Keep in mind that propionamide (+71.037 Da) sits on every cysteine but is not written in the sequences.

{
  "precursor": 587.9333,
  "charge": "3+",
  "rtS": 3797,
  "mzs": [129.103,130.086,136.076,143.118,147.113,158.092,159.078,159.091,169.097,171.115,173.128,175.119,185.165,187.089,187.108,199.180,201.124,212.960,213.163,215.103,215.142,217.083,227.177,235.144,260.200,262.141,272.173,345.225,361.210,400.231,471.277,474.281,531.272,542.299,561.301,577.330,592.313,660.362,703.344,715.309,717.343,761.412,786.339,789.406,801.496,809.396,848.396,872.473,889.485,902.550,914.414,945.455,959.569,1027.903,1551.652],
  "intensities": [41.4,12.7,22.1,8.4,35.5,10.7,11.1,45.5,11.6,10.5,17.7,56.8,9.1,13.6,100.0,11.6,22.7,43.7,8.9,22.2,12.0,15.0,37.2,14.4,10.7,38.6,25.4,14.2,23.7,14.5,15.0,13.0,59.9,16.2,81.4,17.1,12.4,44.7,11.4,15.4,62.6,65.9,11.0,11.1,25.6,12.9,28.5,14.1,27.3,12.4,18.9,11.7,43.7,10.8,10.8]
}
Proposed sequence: APSVMN(+0.98)GGAQMWMQPR
Estimated confidence: very likely
Theoretical neutral mass: 1760.7797 Da | Matched intensity: 26% | Backbone bonds with an ion: 9 of 15 | Protein match: Na(+)/H(+) exchange regulatory cofactor NHE-RF3 (PDZK1, Q3T0X8) | Position in protein: 118-133 | Neutral mass: 1760.778 Da | Order not shown by the fragments: A1-P2, S3-G8
Annotated peaks:
y5: 717.343
y4: 531.272
y1: 175.119
imm. W: 159.091
y6: 848.396
y2: 272.173
b10: 914.414
b8: 715.309
y3: 400.231
b2: 169.097
b9: 786.339
y1-NH3: 158.092

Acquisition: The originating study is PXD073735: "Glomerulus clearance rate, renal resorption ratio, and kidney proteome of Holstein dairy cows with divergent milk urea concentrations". The sample was taken from Bos taurus. Experimental condition: strain: German Holstein; material: kidney cortex and medulla; medium: total mixed ration, 15% crude protein. Digestion: trypsin. The peptides were measured on Q Exactive HF.